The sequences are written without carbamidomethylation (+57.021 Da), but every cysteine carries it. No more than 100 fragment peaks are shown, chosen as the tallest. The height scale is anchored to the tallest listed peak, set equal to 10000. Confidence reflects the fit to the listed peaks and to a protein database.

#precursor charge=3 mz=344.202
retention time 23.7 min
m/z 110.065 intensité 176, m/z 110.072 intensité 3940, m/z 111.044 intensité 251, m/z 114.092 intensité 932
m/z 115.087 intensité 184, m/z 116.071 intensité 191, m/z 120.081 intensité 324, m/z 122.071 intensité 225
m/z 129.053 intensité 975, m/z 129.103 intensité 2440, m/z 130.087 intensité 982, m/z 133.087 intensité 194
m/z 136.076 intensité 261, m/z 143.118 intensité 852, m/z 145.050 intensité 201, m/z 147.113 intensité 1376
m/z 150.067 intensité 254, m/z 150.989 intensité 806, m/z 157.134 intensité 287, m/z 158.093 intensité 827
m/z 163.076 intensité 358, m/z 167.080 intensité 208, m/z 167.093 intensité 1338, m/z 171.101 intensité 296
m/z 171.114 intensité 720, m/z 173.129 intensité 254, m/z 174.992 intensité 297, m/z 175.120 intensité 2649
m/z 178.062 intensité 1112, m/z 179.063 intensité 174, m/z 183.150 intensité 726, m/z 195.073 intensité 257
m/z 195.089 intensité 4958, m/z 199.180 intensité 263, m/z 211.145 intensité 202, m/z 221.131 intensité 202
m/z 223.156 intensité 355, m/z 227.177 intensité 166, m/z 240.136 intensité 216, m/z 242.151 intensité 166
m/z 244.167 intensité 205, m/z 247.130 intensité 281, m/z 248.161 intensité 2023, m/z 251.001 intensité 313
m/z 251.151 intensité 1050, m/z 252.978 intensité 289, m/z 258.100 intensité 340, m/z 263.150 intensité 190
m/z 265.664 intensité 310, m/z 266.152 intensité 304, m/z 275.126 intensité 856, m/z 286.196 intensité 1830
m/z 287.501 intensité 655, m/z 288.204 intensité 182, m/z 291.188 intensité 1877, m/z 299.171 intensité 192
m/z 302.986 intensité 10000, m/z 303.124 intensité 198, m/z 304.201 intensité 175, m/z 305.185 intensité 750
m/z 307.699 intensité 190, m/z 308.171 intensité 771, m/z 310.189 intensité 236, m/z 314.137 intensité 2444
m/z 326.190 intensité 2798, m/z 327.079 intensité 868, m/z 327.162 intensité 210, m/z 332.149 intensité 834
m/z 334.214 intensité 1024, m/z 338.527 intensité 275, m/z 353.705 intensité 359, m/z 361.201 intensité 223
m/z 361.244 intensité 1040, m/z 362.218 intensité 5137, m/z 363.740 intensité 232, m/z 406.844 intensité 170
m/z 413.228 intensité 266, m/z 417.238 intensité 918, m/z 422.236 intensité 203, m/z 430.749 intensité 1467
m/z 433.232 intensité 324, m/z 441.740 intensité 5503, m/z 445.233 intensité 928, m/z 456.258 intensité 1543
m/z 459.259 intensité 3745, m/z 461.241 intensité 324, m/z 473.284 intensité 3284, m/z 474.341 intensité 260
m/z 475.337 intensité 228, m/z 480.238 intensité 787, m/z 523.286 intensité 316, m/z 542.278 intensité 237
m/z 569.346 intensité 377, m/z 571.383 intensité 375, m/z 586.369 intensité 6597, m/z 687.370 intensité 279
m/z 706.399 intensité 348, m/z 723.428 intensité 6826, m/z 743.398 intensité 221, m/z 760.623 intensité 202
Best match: LGHHLQGLR, 99%
Mods: none; Chemical formula: C45H75N17O11; Theoretical neutral mass: 1029.5832 Da; Matched intensity: 42%; Backbone bonds with an ion: 7 of 8; Protein's organism: Homo sapiens; Observed mass: 1029.584 Da
Peak identities:
723.428: y6
586.369: y5
362.218: y6++
110.072: immonium H
459.259: y8++
473.284: y4
175.120: y1
456.258: y4-NH3
430.749: y7++
445.233: b4
417.238: a4
143.118: a2
332.149: int(GHH)
158.093: y1-NH3
308.171: b3
171.114: b2
287.501: y7+++
569.346: y5-NH3
353.705: y6-NH3++
706.399: y6-NH3
338.527: precursor-NH3+++
743.398: b7
422.236: y7-NH3++
299.171: int(LQG)
288.204: y2

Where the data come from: The sample was obtained from Homo sapiens. The digesting enzyme was trypsin. Peptides were fragmented with HCD.